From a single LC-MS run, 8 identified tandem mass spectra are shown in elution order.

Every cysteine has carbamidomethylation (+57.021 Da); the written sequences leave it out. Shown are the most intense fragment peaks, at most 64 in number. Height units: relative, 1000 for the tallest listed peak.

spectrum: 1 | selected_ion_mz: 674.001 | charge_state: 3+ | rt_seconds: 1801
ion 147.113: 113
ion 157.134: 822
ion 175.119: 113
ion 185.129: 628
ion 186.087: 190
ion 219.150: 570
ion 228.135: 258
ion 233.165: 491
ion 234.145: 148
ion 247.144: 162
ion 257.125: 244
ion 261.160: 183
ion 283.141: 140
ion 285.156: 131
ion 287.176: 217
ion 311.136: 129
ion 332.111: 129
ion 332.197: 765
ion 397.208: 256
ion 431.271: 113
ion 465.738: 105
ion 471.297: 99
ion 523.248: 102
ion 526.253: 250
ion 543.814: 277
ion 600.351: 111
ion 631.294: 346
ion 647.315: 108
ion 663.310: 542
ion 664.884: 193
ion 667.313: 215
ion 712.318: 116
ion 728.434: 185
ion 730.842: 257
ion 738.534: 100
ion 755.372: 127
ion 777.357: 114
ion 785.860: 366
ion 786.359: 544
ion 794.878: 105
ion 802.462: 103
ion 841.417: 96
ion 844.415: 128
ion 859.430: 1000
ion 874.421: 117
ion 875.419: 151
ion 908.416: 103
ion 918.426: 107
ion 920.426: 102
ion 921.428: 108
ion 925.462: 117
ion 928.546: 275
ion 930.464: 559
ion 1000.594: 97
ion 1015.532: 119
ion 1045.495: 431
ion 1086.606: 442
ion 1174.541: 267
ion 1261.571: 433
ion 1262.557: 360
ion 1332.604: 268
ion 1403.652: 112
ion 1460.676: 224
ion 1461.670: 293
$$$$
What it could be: {"ALFVQGAASEDAPVHEYSK isolated at M+1": 0.99}
Mods: none
Calculated monoisotopic mass: 2017.9745 Da
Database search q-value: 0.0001
From protein: Tyrosine--tRNA ligase (tyrS, B0ME17)
Neutral mass: 2018.981 Da (M+1 peak)
Fragment ions:
m/z 147.11: y1
m/z 234.15: y2
m/z 397.21: y3
m/z 526.25: y4
m/z 663.31: y5
m/z 859.43: y7
m/z 930.46: y8
m/z 465.74: y8²⁺
m/z 1045.50: y9
m/z 523.25: y9²⁺
m/z 1174.54: y10
m/z 1261.57: y11
m/z 631.29: y11²⁺
m/z 1332.60: y12
m/z 1403.65: y13
m/z 1460.68: y14
m/z 730.84: y14²⁺
m/z 794.88: y15²⁺
m/z 185.13: b2
m/z 332.20: b3
m/z 431.27: b4
m/z 841.42: y7-H2O
m/z 785.86: y15-H2O²⁺
m/z 786.36: y15-NH3²⁺
m/z 157.13: a2
m/z 186.09: int. QG
m/z 219.15: int. FV-CO
m/z 228.14: int. VQ
m/z 233.17: int. LF-CO
m/z 247.14: int. FV
m/z 257.13: int. QGA
m/z 261.16: int. LF
m/z 285.16: int. VQG
m/z 332.11: int. SED
m/z 1461.67: y14 M+1

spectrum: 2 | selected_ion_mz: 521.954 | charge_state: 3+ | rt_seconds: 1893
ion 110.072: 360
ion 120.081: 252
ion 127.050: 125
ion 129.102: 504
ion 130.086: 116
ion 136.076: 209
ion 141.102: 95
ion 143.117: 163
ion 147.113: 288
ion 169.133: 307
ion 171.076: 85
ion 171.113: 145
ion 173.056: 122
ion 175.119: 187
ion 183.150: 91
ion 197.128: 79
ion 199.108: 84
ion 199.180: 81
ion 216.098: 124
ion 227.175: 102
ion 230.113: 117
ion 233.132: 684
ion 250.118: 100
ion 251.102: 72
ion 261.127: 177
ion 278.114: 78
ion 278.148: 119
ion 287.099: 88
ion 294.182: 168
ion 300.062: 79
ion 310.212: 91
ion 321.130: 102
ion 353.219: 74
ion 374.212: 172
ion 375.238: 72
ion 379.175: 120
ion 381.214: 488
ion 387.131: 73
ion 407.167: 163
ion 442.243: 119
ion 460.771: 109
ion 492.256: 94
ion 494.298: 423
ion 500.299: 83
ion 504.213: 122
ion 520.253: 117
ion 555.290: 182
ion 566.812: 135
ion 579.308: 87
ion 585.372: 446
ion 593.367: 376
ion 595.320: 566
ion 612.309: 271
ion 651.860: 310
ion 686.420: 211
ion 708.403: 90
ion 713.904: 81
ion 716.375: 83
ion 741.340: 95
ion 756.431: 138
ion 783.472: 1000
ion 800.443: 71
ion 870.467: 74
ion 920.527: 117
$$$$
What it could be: {"M(ox)LIGPDHPTPISIR isolated at M+1": 0.99}
Mods: oxidation on M1
Calculated monoisotopic mass: 1561.8286 Da
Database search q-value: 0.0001
From protein: Homoserine kinase (ANACAC_03243, B0MH06)
Neutral mass: 1562.840 Da (M+1 peak)
Fragment ions:
m/z 175.12: y1
m/z 375.24: y3
m/z 585.37: y5
m/z 686.42: y6
m/z 783.47: y7
m/z 920.53: y8
m/z 460.77: y8²⁺
m/z 566.81: y10²⁺
m/z 595.32: y11²⁺
m/z 651.86: y12²⁺
m/z 708.40: y13²⁺
m/z 261.13: b2
m/z 374.21: b3
m/z 197.13: b2-CH4SO
m/z 310.21: b3-CH4SO
m/z 716.38: b7-CH4SO
m/z 233.13: a2
m/z 407.17: int. GPDH
m/z 110.07: imm. H

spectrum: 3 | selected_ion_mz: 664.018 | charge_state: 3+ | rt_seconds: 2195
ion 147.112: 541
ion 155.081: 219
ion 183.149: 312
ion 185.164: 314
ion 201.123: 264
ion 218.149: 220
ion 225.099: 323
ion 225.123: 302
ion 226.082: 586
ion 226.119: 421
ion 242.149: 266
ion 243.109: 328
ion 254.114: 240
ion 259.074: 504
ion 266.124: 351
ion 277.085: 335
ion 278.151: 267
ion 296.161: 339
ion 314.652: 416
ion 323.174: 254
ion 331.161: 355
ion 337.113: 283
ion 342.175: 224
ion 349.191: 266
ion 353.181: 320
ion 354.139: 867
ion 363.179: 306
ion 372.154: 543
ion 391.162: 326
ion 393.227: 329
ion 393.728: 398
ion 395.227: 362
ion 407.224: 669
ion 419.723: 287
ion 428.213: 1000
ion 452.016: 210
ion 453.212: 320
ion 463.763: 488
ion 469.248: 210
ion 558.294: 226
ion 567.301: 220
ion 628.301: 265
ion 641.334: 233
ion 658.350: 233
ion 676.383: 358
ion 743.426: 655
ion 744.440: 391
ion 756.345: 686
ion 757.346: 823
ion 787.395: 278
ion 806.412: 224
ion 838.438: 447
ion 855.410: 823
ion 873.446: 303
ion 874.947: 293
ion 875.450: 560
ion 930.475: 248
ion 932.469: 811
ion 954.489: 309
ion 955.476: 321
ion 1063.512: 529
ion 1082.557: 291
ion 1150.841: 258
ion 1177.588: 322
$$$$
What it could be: {"LQHSPLHLMGPMMVQAAK isolated at M+1": 0.90}
Mods: none
Calculated monoisotopic mass: 1988.0158 Da
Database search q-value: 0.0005
From protein: Ketose-bisphosphate aldolase (ANACAC_00466, B0MA91)
Neutral mass: 1989.032 Da (M+1 peak)
Fragment ions:
m/z 147.11: y1
m/z 218.15: y2
m/z 875.45: y8
m/z 932.47: y9
m/z 1063.51: y10
m/z 242.15: b2
m/z 676.38: b6
m/z 407.22: b7²⁺
m/z 463.76: b8²⁺
m/z 201.12: y2-NH3
m/z 225.12: b2-NH3

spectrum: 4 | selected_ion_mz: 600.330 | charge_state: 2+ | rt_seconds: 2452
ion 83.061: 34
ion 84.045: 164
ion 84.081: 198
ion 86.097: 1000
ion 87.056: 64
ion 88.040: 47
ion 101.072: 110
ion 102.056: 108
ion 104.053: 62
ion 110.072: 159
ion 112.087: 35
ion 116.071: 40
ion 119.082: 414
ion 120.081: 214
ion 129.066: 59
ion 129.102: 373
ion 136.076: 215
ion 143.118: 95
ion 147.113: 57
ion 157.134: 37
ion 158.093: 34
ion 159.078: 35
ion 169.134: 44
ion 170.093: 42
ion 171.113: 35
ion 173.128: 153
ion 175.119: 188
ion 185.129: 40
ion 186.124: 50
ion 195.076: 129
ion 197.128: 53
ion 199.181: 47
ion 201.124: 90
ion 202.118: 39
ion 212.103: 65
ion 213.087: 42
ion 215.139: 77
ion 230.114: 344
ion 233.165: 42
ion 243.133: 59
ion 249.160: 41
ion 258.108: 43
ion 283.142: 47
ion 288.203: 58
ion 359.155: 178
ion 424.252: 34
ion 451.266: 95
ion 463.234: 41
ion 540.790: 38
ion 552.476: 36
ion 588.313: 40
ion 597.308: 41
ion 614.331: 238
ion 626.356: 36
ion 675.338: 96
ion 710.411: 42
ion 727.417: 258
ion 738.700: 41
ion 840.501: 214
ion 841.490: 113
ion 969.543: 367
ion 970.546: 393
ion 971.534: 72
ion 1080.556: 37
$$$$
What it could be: {"TQELLYYIR isolated at M+1": 0.99}
Mods: none
Calculated monoisotopic mass: 1197.6394 Da
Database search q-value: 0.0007
From protein: Metallo-beta-lactamase domain protein (ANACAC_03324, B0MI71)
Neutral mass: 1198.645 Da (M+1 peak)
Fragment ions:
m/z 175.12: y1
m/z 288.20: y2
m/z 451.27: y3
m/z 614.33: y4
m/z 727.42: y5
m/z 840.50: y6
m/z 969.54: y7
m/z 230.11: b2
m/z 359.16: b3
m/z 158.09: y1-NH3
m/z 597.31: y4-NH3
m/z 540.79: y8-NH3²⁺
m/z 212.10: b2-H2O
m/z 213.09: b2-NH3
m/z 202.12: a2
m/z 215.14: int. EL-CO
m/z 243.13: int. EL
m/z 258.11: int. QE
m/z 84.05: imm. E-H2O
m/z 86.10: imm. L/I
m/z 101.07: imm. Q
m/z 102.06: imm. E
m/z 112.09: imm. R-NH3
m/z 136.08: imm. Y
m/z 970.55: y7 M+1

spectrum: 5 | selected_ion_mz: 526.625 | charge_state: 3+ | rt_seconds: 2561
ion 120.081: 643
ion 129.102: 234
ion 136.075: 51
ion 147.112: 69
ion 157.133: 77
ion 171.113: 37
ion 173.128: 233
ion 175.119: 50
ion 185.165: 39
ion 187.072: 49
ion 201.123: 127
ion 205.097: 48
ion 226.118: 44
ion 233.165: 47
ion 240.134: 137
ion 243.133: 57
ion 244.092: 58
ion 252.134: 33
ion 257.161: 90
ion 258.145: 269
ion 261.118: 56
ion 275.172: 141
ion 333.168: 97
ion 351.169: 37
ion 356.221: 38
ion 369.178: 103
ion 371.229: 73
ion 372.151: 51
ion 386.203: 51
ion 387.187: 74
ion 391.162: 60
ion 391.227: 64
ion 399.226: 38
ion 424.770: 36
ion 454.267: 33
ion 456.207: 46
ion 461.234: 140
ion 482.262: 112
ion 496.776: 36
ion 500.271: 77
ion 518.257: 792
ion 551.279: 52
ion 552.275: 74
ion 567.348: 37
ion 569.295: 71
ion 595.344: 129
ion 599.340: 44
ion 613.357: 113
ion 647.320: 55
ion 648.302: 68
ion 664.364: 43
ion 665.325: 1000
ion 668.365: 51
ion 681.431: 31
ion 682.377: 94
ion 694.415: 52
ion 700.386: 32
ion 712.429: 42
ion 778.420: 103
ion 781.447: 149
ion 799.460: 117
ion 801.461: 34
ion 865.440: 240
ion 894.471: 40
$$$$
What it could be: {"EKEILVSIFGGEQK isolated at M+1": 0.99}
Mods: none
Calculated monoisotopic mass: 1575.8508 Da
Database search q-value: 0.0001
From protein: Intein C-terminal splicing region (ANACAC_02886, B0MHC4)
Neutral mass: 1576.853 Da (M+1 peak)
Fragment ions:
m/z 147.11: y1
m/z 275.17: y2
m/z 461.23: y4
m/z 518.26: y5
m/z 665.33: y6
m/z 333.17: y6²⁺
m/z 865.44: y8
m/z 258.15: b2
m/z 387.19: b3
m/z 500.27: b4
m/z 613.36: b5
m/z 712.43: b6
m/z 799.46: b7
m/z 129.10: y1-H2O
m/z 257.16: y2-H2O
m/z 386.20: y3-H2O
m/z 647.32: y6-H2O
m/z 648.30: y6-NH3
m/z 240.13: b2-H2O
m/z 369.18: b3-H2O
m/z 482.26: b4-H2O
m/z 595.34: b5-H2O
m/z 694.42: b6-H2O
m/z 781.45: b7-H2O
m/z 391.23: b7-H2O²⁺
m/z 173.13: int. SI-CO
m/z 187.07: int. GE
m/z 201.12: int. SI
m/z 205.10: int. FG
m/z 243.13: int. EI
m/z 244.09: int. GGE
m/z 356.22: int. EIL
m/z 371.23: int. KEI
m/z 372.15: int. GGEQ
m/z 391.16: int. FGGE
m/z 120.08: imm. F

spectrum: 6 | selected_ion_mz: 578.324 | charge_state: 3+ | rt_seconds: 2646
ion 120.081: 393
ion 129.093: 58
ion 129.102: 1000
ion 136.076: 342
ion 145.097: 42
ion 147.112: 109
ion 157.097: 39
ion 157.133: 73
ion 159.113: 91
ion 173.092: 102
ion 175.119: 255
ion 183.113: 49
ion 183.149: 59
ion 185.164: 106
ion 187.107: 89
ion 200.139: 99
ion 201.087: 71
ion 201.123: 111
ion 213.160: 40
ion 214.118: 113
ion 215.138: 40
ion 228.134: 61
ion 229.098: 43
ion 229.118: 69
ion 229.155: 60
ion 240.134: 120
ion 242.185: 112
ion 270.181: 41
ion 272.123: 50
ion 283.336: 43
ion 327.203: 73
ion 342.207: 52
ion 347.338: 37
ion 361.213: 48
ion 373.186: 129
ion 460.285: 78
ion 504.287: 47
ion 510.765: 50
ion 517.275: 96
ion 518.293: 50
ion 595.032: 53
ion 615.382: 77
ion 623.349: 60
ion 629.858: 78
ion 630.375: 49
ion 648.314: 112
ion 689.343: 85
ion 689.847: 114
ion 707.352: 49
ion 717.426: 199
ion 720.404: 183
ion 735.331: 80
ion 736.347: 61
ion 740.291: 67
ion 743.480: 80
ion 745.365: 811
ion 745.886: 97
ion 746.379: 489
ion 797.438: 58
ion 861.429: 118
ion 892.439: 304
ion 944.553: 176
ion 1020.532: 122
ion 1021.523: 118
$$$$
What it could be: {"LKLDIEKFPMNLDR isolated at M+1": 0.99}
Mods: none
Calculated monoisotopic mass: 1730.9389 Da
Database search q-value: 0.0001
From protein: Beta-ketoacyl-[acyl-carrier-protein] synthase III (fabH, B0ME93)
Neutral mass: 1731.950 Da (M+1 peak)
Fragment ions:
m/z 175.12: y1
m/z 517.28: y4
m/z 648.31: y5
m/z 745.37: y6
m/z 373.19: y6²⁺
m/z 892.44: y7
m/z 1020.53: y8
m/z 510.77: y8²⁺
m/z 689.34: y11²⁺
m/z 745.89: y12²⁺
m/z 242.19: b2
m/z 518.29: int. IEKF
m/z 120.08: imm. F
m/z 689.85: y11²⁺ M+1

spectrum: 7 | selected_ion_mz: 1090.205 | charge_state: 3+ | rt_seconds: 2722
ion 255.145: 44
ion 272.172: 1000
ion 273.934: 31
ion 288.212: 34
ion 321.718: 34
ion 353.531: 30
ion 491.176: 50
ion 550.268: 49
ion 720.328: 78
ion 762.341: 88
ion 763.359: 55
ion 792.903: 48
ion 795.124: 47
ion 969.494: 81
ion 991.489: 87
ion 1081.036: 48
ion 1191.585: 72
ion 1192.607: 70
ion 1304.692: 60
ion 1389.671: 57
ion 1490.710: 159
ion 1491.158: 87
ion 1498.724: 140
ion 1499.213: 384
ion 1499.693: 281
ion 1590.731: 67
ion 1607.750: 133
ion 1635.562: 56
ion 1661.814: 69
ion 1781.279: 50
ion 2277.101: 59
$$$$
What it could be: {"QETEEGYRLIETASPCVLTVTKPDYDPR isolated at M+1": 0.90}
Mods: only the fixed ones
Calculated monoisotopic mass: 3266.5765 Da
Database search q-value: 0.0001
From protein: Electron transfer flavoprotein small subunit (etfB, B0MCQ5)
Neutral mass: 3267.593 Da (M+1 peak)
Fragment ions:
m/z 272.17: y2
m/z 550.27: y4
m/z 762.34: y6
m/z 991.49: y8
m/z 1191.59: y10
m/z 1304.69: y11
m/z 1607.75: b14
m/z 2277.10: b20
m/z 1498.72: b26²⁺
m/z 255.15: y2-NH3
m/z 1590.73: b14-NH3
m/z 491.18: int. PDYD
m/z 1499.21: b26²⁺ M+1

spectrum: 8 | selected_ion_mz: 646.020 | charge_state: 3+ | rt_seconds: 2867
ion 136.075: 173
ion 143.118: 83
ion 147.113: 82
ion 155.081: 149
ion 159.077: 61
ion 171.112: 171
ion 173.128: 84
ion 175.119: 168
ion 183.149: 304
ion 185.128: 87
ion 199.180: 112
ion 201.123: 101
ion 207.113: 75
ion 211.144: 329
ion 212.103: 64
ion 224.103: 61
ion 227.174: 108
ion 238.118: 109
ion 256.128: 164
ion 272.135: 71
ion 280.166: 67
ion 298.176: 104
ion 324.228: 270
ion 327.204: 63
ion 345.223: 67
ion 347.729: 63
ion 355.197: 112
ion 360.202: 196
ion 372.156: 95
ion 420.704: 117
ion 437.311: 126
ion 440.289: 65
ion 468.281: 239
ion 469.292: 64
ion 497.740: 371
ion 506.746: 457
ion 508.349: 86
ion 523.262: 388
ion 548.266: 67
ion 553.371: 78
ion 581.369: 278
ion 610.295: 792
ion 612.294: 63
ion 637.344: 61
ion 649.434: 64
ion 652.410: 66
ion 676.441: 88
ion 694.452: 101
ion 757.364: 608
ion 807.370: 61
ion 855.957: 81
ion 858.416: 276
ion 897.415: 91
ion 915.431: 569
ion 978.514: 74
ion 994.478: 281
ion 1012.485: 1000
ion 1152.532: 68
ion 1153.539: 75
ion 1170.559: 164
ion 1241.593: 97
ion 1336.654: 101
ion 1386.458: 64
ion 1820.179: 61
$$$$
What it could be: {"LGSPIILAGTPGTFSYANR isolated at M+1": 0.99}
Mods: none
Calculated monoisotopic mass: 1934.0262 Da
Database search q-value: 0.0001
From protein: tagatose-bisphosphate aldolase (gatY, B0MEG7)
Neutral mass: 1935.038 Da (M+1 peak)
Fragment ions:
m/z 175.12: y1
m/z 360.20: y3
m/z 523.26: y4
m/z 610.30: y5
m/z 757.36: y6
m/z 858.42: y7
m/z 915.43: y8
m/z 1012.49: y9
m/z 506.75: y9²⁺
m/z 1170.56: y11
m/z 1241.59: y12
m/z 171.11: b2
m/z 355.20: b4
m/z 468.28: b5
m/z 581.37: b6
m/z 694.45: b7
m/z 272.14: y2-NH3
m/z 420.70: y7-H2O²⁺
m/z 897.42: y8-H2O
m/z 994.48: y9-H2O
m/z 497.74: y9-H2O²⁺
m/z 548.27: y10-H2O²⁺
m/z 1152.53: y11-H2O
m/z 1153.54: y11-NH3
m/z 612.29: y12-H2O²⁺
m/z 1336.65: y13-H2O
m/z 676.44: b7-H2O
m/z 143.12: a2
m/z 327.20: a4
m/z 440.29: a5
m/z 553.37: a6
m/z 155.08: int. PG
m/z 159.08: int. GT
m/z 183.15: int. PI-CO
m/z 185.13: int. LA
m/z 199.18: int. II-CO
m/z 211.14: int. PI
m/z 227.17: int. II
m/z 238.12: int. GTP-H2O
m/z 256.13: int. GTP
m/z 280.17: int. SPI-H2O
m/z 298.18: int. SPI
m/z 324.23: int. PII
m/z 437.31: int. PIIL
m/z 508.35: int. PIILA
m/z 136.08: imm. Y

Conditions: Organisms in this study: Anaerostipes caccae and Pseudoramibacter alactolyticus. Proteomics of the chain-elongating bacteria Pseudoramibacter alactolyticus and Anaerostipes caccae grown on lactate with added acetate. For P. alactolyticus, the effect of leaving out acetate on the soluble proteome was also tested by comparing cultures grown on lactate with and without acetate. Mid-exponential cell pellets lysed by bead beating in deoxycholate/B-PER, TCA precipitation, reduction/alkylation, trypsin digestion, C18 tip cleanup; label-free nanoLC-MS/MS on Q Exactive, C18, positive mode, Top10 DDA. Sample conditions: material: cells; time: mid-exponential phase. Proteins were digested with trypsin. The instrument in this experiment was Q Exactive; ions were fragmented by HCD.